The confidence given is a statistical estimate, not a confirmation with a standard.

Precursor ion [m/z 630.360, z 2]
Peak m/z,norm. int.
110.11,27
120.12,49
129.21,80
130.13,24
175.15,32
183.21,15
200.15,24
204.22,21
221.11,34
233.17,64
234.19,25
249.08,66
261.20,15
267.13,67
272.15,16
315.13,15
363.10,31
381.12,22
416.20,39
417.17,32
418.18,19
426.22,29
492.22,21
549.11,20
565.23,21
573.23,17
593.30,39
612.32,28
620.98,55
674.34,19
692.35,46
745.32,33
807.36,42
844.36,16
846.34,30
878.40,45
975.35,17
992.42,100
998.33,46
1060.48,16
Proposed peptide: KATLTATFPPGR
Match confidence: high, 99%
Alternative assignments: none found
Modifications: none
Calculated mass: 1258.7034 Da
Matched intensity: 24%
Bonds covered: 7 of 11
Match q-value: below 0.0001
Fragment annotation: 175.15 [y1] | 426.22 [y4] | 573.23 [y5] | 674.34 [y6] | 745.32 [y7] | 846.34 [y8] | 1060.48 [y10] | 200.15 [b2] | 183.21 [b2-NH3] | 620.98 [p-H2O++] | 120.12 [imm(F)]

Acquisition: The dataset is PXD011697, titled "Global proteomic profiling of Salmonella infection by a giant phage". The specimen is from Salmonella phage SPN3US. The enzyme used for digestion was trypsin. Instrument of acquisition: Orbitrap Fusion Lumos. Expect fragment mass errors of up to 0.5 m/z.